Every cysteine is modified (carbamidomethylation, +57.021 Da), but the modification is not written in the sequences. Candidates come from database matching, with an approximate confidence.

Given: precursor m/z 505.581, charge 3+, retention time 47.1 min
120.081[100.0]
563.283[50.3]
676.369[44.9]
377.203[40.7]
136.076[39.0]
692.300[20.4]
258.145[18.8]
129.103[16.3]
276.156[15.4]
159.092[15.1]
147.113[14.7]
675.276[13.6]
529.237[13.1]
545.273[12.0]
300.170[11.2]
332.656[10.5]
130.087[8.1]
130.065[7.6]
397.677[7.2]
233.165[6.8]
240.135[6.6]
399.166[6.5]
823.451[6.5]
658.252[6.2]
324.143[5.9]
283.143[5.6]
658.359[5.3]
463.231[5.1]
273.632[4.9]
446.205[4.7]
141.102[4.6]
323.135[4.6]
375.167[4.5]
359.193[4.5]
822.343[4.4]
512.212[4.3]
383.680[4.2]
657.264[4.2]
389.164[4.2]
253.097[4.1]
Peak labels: 120.081 (immonium F) | 129.103 (y1-H2O) | 130.087 (y1-NH3) | 136.076 (immonium Y) | 147.113 (y1) | 159.092 (immonium W) | 258.145 (y2-H2O) | 273.632 (y4-NH3++) | 276.156 (y2) | 300.170 (int(LW)) | 359.193 (y3-H2O) | 377.203 (y3) | 463.231 (int(KGNY)) | 512.212 (b5-NH3) | 529.237 (b5) | 545.273 (y4-H2O) | 563.283 (y4) | 658.359 (y5-H2O) | 675.276 (b6-NH3) | 676.369 (y5) | 692.300 (b6) | 822.343 (b7-NH3)
Possible peptides:
  DNKGNYFLWTEK, firm, 99%
Intensity explained: 82%
Bonds covered: 7 of 11
Protein match: GRB2-related adapter protein 2 (GRAP2, O75791)
Residues: 110-121
Species: Homo sapiens

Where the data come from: In terms of species, the sample is from Homo sapiens. Enzyme: trypsin. Fragment ions were generated by HCD.